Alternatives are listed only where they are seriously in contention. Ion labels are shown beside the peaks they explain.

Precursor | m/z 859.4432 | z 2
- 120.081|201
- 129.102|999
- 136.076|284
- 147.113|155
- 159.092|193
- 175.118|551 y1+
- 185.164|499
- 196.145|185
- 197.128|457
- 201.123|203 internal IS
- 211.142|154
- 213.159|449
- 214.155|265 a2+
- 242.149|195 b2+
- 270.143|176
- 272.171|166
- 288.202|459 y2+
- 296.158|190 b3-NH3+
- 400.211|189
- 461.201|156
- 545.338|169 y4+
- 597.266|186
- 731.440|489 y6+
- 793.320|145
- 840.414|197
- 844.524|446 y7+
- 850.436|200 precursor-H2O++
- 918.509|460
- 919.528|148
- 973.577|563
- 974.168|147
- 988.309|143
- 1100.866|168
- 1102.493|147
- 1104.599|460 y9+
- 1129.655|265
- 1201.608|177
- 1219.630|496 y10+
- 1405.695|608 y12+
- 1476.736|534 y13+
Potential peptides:
1) QLAGEDMEISVKELR - very strong
Chemical formula: C72H124N20O26S
Calculated monoisotopic mass: 1716.8716 Da
Mass error: +0.1 ppm
From protein: Calpain-1 catalytic subunit (CAPN1, P07384)
Protein's organism: Homo sapiens

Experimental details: Source organism: Homo sapiens. Protease for the digest: trypsin. Fragment ions were generated by HCD.